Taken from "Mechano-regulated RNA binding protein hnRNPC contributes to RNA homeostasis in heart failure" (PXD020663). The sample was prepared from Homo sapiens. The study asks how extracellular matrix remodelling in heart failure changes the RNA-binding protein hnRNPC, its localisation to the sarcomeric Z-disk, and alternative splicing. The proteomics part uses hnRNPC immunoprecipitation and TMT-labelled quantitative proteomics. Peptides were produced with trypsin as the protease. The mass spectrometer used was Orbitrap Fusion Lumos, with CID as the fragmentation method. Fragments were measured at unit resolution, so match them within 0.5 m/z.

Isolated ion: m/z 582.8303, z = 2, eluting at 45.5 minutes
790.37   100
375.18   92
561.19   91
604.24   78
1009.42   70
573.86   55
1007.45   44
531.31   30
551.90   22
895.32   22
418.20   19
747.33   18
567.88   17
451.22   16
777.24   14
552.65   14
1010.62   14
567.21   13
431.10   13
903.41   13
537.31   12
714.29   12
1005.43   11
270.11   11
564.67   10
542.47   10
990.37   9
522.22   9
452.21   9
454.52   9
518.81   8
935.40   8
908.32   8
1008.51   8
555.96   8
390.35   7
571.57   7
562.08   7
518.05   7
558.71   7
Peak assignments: 375.18 [y3 +LSR]; 561.19 [y5 +AD]; 747.33 [y7 +AD]; 418.20 [b1 +[TMTpro]-I]; 604.24 [b3 +AD]; 790.37 [b5 +AD]; 903.41 [b6 +L]; 990.37 [b7 +S]; 390.35 [a1]; 573.86 [prec-H2O(2+)]; 562.08 [y5 iso1]
Proposed peptides:
1) [TMTpro]-IADADLSR 98%
Formula: C43[13C]7H86N12[15N]2O17; Error: -0.9 ppm; Share of listed intensity explained: 53%; Backbone bonds with an ion: 5 of 7; Species: Homo sapiens; Neutral mass: 1163.646 Da; Residues the ladder does not order: A2-D3, A4-D5